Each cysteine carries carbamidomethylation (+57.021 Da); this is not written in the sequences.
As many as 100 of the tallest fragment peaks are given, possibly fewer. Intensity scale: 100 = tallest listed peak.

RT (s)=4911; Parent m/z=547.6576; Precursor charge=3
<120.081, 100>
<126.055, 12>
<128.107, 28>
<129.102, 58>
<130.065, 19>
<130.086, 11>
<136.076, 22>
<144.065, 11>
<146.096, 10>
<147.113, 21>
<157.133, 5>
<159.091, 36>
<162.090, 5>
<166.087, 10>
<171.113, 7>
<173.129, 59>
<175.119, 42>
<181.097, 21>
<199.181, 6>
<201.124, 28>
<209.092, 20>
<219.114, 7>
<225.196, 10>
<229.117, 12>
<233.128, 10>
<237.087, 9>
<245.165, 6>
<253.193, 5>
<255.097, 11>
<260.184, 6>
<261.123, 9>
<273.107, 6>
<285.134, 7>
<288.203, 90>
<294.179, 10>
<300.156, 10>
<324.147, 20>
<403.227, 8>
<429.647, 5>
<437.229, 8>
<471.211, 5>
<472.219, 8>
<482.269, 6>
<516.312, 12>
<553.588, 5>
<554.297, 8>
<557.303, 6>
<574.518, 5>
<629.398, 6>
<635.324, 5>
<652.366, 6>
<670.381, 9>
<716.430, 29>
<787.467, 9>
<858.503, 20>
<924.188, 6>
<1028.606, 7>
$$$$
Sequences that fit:
1) TVVEAIGIAASLIDLR [secure]
Modifications: none
Molecular formula: C73H129N19O23
Intensity explained: 36%
Bond coverage: 11 of 15
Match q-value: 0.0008
From protein: glutamate formimidoyltransferase (TDE_0296, Q73QZ7)
Position in protein: 62-77
Organism: Treponema denticola
Assigned peaks: a_2 = 173.129, y_1 = 175.119, b_2 = 201.124, y_2 = 288.203, VEA internal = 300.156, y_3 = 403.227, y_4 = 516.312, y_5 = 629.398, b_7-H2O = 652.366, b_7 = 670.381, y_6 = 716.430, y_7 = 787.467, y_8 = 858.503, y_10 = 1028.606

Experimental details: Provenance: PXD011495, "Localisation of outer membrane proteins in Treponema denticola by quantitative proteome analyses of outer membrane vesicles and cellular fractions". Derived from Treponema denticola ATCC 35405. Sample conditions: strain: ATCC 35405. For digestion, trypsin was used. Mass spectrometer: Q Exactive.